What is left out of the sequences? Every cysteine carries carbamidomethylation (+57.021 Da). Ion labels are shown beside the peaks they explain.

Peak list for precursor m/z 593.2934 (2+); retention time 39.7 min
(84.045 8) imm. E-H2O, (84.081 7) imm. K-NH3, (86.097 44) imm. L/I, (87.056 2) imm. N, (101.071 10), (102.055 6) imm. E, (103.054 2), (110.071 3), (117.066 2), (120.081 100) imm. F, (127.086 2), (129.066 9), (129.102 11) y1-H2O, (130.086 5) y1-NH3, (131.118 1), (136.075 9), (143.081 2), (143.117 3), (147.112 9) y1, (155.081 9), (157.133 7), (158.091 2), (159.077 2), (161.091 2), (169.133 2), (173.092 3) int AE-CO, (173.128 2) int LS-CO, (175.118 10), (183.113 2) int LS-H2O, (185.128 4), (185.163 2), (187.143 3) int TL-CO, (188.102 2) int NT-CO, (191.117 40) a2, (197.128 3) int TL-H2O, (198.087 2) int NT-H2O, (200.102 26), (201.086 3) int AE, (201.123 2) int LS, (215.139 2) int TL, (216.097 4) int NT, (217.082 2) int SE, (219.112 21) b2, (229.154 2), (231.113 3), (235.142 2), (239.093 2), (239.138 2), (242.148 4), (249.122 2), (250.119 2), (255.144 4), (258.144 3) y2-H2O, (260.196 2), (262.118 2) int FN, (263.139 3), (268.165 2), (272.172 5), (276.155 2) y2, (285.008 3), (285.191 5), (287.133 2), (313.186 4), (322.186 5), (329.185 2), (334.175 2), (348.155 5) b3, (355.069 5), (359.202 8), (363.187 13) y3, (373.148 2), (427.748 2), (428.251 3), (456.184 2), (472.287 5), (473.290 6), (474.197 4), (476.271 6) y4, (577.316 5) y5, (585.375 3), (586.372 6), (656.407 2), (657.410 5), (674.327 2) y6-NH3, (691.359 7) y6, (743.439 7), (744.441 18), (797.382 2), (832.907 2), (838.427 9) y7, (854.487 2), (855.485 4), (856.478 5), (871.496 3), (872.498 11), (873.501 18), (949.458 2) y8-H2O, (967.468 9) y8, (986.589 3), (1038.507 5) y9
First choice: FAEFNTLSEK, 99%
PTMs: none
Monoisotopic mass: 1184.5714 Da
Mass error: +0.8 ppm
Matched intensity: 55%
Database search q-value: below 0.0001
Protein: Calmodulin (PHATRDRAFT_30394, B7GAU1)
Position in protein: 373-382
Neutral mass: 1184.572 Da
Order not shown by the fragments: none
Probable second peptide in the scan: GAALQSAILSPR [z=2] - b2 129.066, y1 175.118, b3 200.102, y2 272.172, b4 313.186, y3 359.202, y4 472.287, y6 656.407, y7 743.439, y8 871.496

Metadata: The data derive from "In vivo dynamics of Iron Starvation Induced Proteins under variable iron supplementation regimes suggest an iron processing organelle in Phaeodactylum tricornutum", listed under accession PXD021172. Organism(s): Phaeodactylum tricornutum. Sample conditions: material: cells. Proteins were cut into peptides with trypsin. Data acquired on Q Exactive Plus.